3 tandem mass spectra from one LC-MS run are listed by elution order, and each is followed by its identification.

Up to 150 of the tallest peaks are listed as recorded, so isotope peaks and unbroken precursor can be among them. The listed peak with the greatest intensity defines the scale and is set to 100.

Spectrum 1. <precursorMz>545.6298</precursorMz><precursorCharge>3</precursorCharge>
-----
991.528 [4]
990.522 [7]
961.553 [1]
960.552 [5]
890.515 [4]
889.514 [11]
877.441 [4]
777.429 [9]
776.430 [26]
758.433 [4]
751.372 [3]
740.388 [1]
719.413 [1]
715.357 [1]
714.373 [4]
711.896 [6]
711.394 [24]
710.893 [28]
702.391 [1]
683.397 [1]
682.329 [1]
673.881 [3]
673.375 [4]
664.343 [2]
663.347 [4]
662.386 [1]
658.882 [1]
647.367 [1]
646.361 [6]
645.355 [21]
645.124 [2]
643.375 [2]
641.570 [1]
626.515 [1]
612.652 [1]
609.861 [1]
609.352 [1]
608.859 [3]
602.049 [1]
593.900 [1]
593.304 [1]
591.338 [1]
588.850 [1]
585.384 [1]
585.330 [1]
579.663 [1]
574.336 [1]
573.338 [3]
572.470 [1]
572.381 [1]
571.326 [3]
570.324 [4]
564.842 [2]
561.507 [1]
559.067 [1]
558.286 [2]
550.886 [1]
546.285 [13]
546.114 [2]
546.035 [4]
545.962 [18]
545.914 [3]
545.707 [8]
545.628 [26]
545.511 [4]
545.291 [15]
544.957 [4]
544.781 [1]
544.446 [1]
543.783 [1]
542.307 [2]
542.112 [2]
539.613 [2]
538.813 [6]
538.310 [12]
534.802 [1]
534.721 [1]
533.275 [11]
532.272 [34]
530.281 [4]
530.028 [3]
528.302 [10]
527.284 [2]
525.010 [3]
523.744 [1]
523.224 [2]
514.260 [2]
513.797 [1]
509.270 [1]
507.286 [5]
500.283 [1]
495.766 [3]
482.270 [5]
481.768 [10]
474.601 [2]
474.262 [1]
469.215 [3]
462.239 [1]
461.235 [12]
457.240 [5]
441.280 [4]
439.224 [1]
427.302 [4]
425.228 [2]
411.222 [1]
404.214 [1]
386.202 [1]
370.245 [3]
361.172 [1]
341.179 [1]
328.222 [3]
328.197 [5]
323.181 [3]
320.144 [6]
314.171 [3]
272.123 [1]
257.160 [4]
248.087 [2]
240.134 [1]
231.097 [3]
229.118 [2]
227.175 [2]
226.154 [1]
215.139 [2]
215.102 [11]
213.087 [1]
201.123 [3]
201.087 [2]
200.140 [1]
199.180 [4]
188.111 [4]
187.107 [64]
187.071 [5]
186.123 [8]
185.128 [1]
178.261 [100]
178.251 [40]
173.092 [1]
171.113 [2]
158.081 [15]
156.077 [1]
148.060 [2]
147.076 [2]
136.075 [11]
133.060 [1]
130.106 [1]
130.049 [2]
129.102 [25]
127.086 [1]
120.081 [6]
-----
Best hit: DVGGKKEYLIAGKAEG (confident, 99%)
Formula: C72H119N19O24
Intensity explained: 41%
Backbone bonds with an ion: 11 of 15
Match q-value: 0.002
Matched peaks:
mz,ion
136.075,imm Y
187.071,y2-H2O
187.107,a2
188.111,a2 13C
215.102,b2
257.160,internal AGK
272.123,b3
323.181,y7²⁺
328.197,internal AGKA
370.245,internal IAGK
386.202,y4-H2O
404.214,y4
439.224,b8²⁺
457.240,b5
461.235,y5
462.239,y5 13C
474.262,y14³⁺
474.601,y14³⁺ 13C
495.766,b9²⁺
507.286,y15³⁺
514.260,y6-H2O
532.272,y6
533.275,y6 13C
545.628,prec³⁺
545.962,prec³⁺ 13C
585.330,b6
645.355,y7
646.361,y7 13C
647.367,y7 13C2
673.375,y13-H2O²⁺
673.881,y13-H2O²⁺ 13C
710.893,y14²⁺
711.394,y14²⁺ 13C
711.896,y14²⁺ 13C2
714.373,b7
758.433,y8
877.441,b8
990.522,b9
991.528,b9 13C

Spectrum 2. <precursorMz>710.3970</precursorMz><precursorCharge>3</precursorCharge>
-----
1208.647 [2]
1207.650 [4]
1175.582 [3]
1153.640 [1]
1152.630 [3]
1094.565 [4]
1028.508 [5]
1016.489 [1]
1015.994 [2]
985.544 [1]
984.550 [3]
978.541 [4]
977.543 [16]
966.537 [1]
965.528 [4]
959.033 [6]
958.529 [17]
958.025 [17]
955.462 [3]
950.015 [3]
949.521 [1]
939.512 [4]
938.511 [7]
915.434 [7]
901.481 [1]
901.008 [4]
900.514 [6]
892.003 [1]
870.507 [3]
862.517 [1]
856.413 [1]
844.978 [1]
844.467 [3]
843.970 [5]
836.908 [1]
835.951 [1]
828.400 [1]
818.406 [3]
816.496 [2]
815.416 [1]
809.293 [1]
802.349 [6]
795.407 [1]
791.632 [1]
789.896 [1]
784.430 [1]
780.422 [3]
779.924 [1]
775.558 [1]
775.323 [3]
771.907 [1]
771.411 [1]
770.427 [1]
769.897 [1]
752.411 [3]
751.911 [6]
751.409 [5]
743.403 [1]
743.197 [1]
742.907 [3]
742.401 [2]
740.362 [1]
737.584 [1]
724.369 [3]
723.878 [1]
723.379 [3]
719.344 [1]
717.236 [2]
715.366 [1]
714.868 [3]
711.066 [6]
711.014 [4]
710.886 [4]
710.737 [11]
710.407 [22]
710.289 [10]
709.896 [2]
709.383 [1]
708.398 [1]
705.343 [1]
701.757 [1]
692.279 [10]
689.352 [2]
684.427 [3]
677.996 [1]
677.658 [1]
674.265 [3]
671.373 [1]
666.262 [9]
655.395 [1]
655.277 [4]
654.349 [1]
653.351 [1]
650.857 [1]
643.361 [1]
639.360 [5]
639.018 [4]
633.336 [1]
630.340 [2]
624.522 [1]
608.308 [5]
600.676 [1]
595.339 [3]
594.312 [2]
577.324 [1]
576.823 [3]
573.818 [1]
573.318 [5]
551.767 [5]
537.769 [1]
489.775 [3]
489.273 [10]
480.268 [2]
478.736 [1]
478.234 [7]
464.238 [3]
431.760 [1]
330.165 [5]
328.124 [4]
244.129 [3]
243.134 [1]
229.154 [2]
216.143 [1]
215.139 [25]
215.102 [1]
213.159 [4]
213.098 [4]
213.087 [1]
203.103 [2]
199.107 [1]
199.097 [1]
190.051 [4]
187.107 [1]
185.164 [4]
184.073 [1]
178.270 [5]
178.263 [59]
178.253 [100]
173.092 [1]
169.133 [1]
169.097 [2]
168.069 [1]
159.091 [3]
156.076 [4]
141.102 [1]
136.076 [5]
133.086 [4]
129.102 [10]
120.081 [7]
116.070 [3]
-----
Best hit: IRYTKLSDPANWLKIDPV (probable, 90%)
Formula: C99H157N25O27
Intensity explained: 26%
Backbone bonds with an ion: 9 of 17
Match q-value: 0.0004
Matched peaks:
mz,ion
136.076,imm Y
159.091,imm W
215.139,y2
216.143,y2 13C
330.165,y3
431.760,b7²⁺
480.268,b8-H2O²⁺
489.273,b8²⁺
489.775,b8²⁺ 13C
573.318,b10²⁺
573.818,b10²⁺ 13C
576.823,y10²⁺
577.324,y10²⁺ 13C
630.340,b11²⁺
684.427,y6
714.868,b12-NH3²⁺
715.366,b12-NH3²⁺ 13C
723.379,b12²⁺
723.878,b12²⁺ 13C
771.411,b13-NH3²⁺
771.907,b13-NH3²⁺ 13C
779.924,b13²⁺
843.970,b14²⁺
844.467,b14²⁺ 13C
862.517,b7
870.507,y7
892.003,b15-NH3²⁺
900.514,b15²⁺
958.025,b16²⁺
958.529,b16²⁺ 13C
959.033,b16²⁺ 13C2
977.543,b8
978.541,b8 13C
984.550,y8
1152.630,y10
1153.640,y10 13C
Probably mixed in: VDDKVNFHFILFNNVDGH, 3+, precursor 710.69. Ions: y1 156.076, y2 213.098, b2 215.102, y3 328.124, y6 655.277, y7 802.349, b7 818.406, y8 915.434, b8 955.462, y9 1028.508, y10 1175.582

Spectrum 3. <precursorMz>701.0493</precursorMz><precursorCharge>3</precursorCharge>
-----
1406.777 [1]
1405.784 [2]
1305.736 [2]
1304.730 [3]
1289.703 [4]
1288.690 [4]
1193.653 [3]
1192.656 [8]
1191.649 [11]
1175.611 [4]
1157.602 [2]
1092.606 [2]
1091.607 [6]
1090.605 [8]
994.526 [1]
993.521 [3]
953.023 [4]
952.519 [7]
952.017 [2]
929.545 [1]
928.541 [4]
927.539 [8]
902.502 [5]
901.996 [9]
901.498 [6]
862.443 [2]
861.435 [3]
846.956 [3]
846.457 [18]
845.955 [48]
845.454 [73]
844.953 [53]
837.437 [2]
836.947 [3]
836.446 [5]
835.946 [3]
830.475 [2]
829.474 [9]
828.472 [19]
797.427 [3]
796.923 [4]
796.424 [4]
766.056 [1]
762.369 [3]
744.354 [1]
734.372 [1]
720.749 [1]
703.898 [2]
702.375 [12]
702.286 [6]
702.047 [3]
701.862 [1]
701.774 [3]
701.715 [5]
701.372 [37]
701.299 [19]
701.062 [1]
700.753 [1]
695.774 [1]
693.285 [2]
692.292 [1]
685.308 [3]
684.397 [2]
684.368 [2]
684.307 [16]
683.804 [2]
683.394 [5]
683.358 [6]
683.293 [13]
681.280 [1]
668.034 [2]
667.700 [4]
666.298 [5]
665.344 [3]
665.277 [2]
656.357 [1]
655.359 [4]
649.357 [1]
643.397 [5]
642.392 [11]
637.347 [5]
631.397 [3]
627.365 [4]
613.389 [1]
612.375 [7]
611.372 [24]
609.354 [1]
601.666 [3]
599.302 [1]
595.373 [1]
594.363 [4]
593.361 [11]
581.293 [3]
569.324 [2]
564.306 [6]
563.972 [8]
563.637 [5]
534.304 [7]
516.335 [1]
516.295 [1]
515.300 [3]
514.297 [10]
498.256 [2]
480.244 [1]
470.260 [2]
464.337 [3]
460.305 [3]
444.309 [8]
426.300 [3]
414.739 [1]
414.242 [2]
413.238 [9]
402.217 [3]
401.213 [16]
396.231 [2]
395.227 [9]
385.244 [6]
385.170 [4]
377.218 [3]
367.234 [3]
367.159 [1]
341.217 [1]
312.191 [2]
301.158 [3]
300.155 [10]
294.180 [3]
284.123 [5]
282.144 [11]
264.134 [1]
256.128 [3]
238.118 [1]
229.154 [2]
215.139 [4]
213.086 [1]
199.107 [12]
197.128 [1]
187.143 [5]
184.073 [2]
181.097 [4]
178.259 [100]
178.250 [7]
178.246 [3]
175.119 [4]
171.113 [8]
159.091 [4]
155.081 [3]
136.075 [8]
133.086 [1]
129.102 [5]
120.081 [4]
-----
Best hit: TPTLPGETLTYVWKIPER (confident, 99%)
Formula: C98H153N23O28
Intensity explained: 50%
Backbone bonds with an ion: 14 of 17
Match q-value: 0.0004
Matched peaks:
mz,ion
136.075,imm Y
159.091,imm W
171.113,a2
175.119,y1
181.097,b2-H2O
199.107,b2
282.144,b3-H2O
284.123,internal PGE
294.180,internal PTL-H2O
300.155,b3
301.158,b3 13C
312.191,internal PTL
385.170,internal PGET
385.244,a4
395.227,b4-H2O
396.231,b4-H2O 13C
401.213,y3
402.217,y3 13C
413.238,b4
414.242,b4 13C
498.256,internal PGETL
514.297,y4
515.300,y4 13C
599.302,internal PGETLT
642.392,y5
643.397,y5 13C
796.424,y13²⁺
796.923,y13²⁺ 13C
797.427,y13²⁺ 13C2
828.472,y6
829.474,y6 13C
830.475,y6 13C2
835.946,y14-H2O²⁺
836.446,y14-NH3²⁺
836.947,y14-NH3²⁺ 13C
844.953,y14²⁺
845.454,y14²⁺ 13C
845.955,y14²⁺ 13C2
846.457,y14²⁺ 13C3
901.498,y15²⁺
901.996,y15²⁺ 13C
902.502,y15²⁺ 13C2
927.539,y7
928.541,y7 13C
929.545,y7 13C2
952.017,y16²⁺
993.521,b10-H2O
994.526,b10-H2O 13C
1090.605,y8
1091.607,y8 13C
1092.606,y8 13C2
1191.649,y9
1192.656,y9 13C
1193.653,y9 13C2
1304.730,y10
1305.736,y10 13C
1405.784,y11
1406.777,y11 13C

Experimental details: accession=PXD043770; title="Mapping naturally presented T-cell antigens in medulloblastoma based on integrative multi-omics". The sample under study is from Homo sapiens. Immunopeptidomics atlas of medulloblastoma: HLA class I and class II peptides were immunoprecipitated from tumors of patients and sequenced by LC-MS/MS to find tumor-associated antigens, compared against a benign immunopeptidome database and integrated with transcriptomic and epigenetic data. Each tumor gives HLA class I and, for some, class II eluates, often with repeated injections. Conditions of this sample: material: brain tumor tissue; clinical group: medulloblastoma; extract: HLA class II immunoprecipitation (Tü39 and L243). Enzyme: none (no digestion step). MS instrument: Orbitrap Fusion Lumos | fragmentation: HCD.